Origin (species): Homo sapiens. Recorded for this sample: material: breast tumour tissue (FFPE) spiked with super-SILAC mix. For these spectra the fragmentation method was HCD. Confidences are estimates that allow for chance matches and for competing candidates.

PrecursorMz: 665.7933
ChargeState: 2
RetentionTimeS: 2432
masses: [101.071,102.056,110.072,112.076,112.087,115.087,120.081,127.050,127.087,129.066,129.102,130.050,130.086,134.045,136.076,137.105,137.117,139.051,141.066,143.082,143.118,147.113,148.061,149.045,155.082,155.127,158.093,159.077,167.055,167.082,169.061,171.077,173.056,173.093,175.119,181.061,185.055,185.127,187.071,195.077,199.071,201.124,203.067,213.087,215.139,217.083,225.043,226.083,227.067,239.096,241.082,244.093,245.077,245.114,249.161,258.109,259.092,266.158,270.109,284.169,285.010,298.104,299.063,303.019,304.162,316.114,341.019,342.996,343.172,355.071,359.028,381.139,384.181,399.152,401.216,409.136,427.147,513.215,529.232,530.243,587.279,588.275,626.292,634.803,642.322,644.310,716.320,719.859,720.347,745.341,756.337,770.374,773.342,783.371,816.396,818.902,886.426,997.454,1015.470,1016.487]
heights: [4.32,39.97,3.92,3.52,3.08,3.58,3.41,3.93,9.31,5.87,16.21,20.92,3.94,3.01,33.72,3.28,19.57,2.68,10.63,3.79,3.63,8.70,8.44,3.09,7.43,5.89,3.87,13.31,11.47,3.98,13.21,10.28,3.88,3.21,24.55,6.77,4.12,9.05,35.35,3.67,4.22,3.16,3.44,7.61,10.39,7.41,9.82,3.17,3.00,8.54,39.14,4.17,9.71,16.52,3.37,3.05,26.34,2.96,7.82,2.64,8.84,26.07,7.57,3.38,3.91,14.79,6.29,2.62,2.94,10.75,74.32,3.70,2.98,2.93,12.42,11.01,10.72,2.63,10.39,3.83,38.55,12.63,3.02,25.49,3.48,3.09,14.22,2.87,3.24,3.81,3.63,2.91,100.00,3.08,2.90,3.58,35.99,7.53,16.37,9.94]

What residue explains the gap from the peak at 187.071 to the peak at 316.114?
Gap 129.043: glutamate (E), residue mass 129.043.

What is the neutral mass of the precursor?
Take the m/z, subtract 1.00728, multiply what remains by 2, and you get 1329.572 Da.

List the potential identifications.
EGEELGEGERPE
Est. probability: 99%
Next best: nothing close

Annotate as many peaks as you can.
148.061: y1 | 245.114: y2 | 401.216: y3 | 587.279: y5 | 716.320: y6 | 773.342: y7 | 886.426: y8 | 1015.470: y9 | 187.071: b2 | 316.114: b3 | 130.050: y1-H2O | 997.454: y9-H2O | 169.061: b2-H2O | 298.104: b3-H2O | 427.147: b4-H2O | 102.056: a1 | 159.077: a2 | 226.083: int(GEG-H2O) | 244.093: int(GEG) | 343.172: int(GER) | 112.087: imm R-NH3

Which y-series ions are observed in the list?
y1, y2, y3, y5, y6, y7, y8 and y9.

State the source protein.
Caveolae-associated protein 1 (CAVIN1, Q6NZI2), residues 182 to 193.